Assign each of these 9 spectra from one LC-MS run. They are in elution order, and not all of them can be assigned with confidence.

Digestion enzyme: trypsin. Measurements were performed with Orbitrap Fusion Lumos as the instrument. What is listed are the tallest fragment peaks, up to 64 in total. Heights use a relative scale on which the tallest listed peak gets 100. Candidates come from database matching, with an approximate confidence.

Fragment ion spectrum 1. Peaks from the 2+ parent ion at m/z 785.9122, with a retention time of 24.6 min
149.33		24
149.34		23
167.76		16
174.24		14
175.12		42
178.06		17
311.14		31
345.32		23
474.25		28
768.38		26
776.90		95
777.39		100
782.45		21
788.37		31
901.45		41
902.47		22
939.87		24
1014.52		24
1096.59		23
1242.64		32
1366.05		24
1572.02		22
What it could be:
* NGRVEIIANEQGNR with an M+1 precursor [very likely, 90%]
Elemental formula: C63H108N24O23
Order not shown by the fragments: N1-R3, V4-E5, A8-E10, Q11-N13
What each peak is: 175.12 (y1), 311.14 (b3-NH3), 474.25 (y4), 776.90 (p-NH3++), 782.45 (b7), 788.37 (y7), 901.45 (y8), 1014.52 (y9), 1096.59 (b10), 1242.64 (y11)

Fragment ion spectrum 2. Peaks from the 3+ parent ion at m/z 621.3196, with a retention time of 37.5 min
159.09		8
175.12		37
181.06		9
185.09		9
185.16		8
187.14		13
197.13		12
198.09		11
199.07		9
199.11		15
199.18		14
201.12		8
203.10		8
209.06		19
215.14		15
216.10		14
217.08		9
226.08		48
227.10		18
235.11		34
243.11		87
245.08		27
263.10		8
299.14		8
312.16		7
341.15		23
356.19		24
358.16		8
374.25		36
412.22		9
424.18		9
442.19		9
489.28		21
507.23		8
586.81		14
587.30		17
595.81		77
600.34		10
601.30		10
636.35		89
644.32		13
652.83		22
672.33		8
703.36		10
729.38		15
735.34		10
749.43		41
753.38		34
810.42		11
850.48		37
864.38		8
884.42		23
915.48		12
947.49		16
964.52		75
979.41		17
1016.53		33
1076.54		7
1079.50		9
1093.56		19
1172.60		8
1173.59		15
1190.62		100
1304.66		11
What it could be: unknown

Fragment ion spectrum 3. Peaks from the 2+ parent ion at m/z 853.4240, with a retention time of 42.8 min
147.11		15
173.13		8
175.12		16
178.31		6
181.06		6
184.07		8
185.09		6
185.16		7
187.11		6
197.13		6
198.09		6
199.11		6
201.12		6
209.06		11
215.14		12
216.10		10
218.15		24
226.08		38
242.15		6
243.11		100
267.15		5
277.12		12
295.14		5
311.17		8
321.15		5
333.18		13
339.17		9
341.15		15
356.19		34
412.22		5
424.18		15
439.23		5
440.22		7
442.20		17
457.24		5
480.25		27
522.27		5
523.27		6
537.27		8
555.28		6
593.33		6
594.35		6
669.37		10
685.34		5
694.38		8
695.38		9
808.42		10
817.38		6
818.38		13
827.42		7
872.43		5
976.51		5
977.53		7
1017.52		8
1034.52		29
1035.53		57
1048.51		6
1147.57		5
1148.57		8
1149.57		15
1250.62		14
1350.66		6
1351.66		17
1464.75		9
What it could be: unassigned

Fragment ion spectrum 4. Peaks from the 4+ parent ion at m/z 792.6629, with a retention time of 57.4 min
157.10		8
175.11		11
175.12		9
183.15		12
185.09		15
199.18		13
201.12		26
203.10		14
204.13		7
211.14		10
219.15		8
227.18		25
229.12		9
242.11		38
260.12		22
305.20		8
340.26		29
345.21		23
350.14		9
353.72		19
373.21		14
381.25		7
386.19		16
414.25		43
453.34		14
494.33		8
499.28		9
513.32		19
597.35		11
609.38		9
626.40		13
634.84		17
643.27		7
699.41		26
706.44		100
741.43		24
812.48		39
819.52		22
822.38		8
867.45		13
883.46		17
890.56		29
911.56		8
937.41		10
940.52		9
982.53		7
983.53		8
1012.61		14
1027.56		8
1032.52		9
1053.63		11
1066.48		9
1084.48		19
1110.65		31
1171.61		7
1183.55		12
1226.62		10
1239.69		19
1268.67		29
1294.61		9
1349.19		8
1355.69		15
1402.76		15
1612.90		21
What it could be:
* N(+0.98)TGIVLDSGDGVSHTVPIYEGYALPHAILR with an M+2 precursor [likely, 75%]
* NTGIVLDSGDGVSHTVPIYEGYALPHAILR with an M+3 precursor [long shot, 10%]
The 1 Da shift has two readings: isotope or deamidation.
What each peak is, taking the likeliest candidate: 175.12 (y1), 305.20 (y5++), 345.21 (y6-NH3++), 350.14 (int(YEG)), 353.72 (y6++), 609.38 (y5), 706.44 (y6), 819.52 (y7), 890.56 (y8), 1053.63 (y9), 1110.65 (y10), 1226.62 (y23++), 1239.69 (y11), 1402.76 (y12), 1612.90 (y14)

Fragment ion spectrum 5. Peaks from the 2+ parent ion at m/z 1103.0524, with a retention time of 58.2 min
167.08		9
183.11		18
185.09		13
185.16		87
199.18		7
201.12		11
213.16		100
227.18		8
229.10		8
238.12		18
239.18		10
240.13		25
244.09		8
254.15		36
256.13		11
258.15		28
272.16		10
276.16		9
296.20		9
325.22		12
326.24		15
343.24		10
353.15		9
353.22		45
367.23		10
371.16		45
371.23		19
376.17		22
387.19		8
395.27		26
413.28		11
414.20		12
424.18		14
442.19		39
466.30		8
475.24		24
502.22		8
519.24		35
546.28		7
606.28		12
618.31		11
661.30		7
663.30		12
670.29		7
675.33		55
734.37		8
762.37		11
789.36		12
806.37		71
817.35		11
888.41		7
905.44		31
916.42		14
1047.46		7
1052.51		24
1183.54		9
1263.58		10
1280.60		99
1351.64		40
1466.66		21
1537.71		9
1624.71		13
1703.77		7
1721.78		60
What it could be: none found

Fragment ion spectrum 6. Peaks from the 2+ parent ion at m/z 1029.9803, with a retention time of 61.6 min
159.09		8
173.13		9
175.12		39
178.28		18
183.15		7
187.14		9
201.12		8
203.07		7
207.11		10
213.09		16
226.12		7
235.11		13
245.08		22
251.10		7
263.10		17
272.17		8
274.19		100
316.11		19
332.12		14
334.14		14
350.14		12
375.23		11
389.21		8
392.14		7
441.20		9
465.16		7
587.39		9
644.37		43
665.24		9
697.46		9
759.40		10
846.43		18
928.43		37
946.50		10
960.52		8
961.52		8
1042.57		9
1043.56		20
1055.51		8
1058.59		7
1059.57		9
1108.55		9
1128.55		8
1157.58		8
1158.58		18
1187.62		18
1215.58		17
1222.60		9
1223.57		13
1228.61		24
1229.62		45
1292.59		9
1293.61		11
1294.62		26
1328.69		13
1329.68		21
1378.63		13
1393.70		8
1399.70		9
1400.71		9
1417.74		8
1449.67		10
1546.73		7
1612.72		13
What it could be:
* ADFLYAYSTVPGYYSWR [near certain, 99%]
Elemental formula: C100H131N21O27
Order not shown by the fragments: A1-F3, T9-V10, P11-W16
What each peak is: 159.09 (Imm-W), 175.12 (y1), 334.14 (b3), 928.43 (y7), 1128.55 (y9), 1215.58 (y10), 1378.63 (y11), 1449.67 (y12), 1612.72 (y13)

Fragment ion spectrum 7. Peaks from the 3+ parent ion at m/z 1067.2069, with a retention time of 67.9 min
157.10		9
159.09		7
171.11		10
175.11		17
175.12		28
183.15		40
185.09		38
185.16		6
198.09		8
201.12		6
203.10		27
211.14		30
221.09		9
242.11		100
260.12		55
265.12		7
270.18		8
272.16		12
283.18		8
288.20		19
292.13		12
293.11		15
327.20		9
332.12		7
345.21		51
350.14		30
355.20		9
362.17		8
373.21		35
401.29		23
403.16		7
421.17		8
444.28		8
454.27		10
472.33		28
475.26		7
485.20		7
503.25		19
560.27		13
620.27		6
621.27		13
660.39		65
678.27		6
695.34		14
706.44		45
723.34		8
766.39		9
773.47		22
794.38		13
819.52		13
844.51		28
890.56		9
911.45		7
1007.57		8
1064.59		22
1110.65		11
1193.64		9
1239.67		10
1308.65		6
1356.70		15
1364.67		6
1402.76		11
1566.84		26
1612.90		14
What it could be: not identified

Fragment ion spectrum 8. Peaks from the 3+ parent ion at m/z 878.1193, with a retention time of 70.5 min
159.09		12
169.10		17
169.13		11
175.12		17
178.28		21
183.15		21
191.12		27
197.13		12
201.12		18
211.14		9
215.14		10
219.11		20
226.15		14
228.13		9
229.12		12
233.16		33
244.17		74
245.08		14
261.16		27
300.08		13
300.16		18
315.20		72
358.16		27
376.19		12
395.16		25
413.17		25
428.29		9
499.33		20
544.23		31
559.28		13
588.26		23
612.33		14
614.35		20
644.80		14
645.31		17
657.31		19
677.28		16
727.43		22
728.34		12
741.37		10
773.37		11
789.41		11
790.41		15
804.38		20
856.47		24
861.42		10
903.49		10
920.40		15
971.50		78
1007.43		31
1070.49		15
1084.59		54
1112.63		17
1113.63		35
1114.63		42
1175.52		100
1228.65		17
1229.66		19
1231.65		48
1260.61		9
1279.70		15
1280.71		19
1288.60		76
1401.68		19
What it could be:
* AFEEAEKN(+0.98)SPAIIFIDEIDAIAPK [near certain, 98%]
Elemental formula: C120H186N26O40
Order not shown by the fragments: A1-F2, E3-E6, K7-N8, P10-A11, P23-K24
What each peak is: 169.10 (int(PA)), 191.12 (a2), 201.12 (int(ID-CO)), 219.11 (b2), 226.15 (y2-H2O), 229.12 (int(ID)), 233.16 (int(IF-CO)), 244.17 (y2), 245.08 (int(DE)), 261.16 (int(IF)), 300.16 (int(IDA)), 315.20 (y3), 358.16 (int(IDE)), 376.19 (int(FID)), 428.29 (y4), 499.33 (y5), 544.23 (b10-NH3++), 588.26 (b11++), 614.35 (y6), 644.80 (b12++), 645.31 (b12++ iso1), 677.28 (b6), 727.43 (y7), 856.47 (y8), 920.40 (b8), 971.50 (y9), 1007.43 (b9), 1084.59 (y10), 1175.52 (b11), 1231.65 (y11), 1260.61 (a12), 1288.60 (b12), 1401.68 (b13)

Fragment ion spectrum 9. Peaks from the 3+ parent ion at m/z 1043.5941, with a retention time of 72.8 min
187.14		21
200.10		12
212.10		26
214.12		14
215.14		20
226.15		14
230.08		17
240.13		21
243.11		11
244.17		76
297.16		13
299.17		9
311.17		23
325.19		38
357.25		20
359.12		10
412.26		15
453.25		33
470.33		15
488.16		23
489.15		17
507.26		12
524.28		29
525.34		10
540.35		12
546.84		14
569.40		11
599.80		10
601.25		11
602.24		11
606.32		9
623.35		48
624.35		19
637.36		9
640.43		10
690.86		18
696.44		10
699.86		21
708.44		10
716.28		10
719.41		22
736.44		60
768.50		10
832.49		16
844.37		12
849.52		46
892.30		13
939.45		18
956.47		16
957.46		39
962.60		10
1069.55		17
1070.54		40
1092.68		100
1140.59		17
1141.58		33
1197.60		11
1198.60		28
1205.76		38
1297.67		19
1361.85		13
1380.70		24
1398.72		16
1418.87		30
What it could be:
* NDEELN(+0.98)KLLAGVTIAQGGVLPNIQAVLLPK [very likely, 95%]
Elemental formula: C140H238N36O44
Order not shown by the fragments: N1-D2, I14-Q16, G18-V19, P21-I23, P29-K30
What each peak is: 187.14 (int(TI-CO)), 200.10 (int(AQ)), 212.10 (int(PN)), 214.12 (int(GGV)), 215.14 (int(TI)), 226.15 (y2-H2O), 230.08 (b2), 243.11 (int(QGG)), 244.17 (y2), 299.17 (int(QAV)), 325.19 (int(LPN)), 357.25 (y3), 359.12 (b3), 412.26 (int(IQAV)), 453.25 (int(PNIQ)), 470.33 (y4), 488.16 (b4), 524.28 (int(PNIQA)), 546.84 (y10++), 569.40 (y5), 599.80 (b11++), 601.25 (b5), 623.35 (int(PNIQAV)), 640.43 (y6), 690.86 (b13-H2O++), 699.86 (b13++), 716.28 (b6), 768.50 (y7), 844.37 (b7), 939.45 (b8-H2O), 957.46 (b8), 1070.54 (b9), 1092.68 (y10), 1141.58 (b10), 1198.60 (b11), 1205.76 (y11), 1297.67 (b12), 1361.85 (y13), 1380.70 (b13-H2O), 1398.72 (b13), 1418.87 (y14)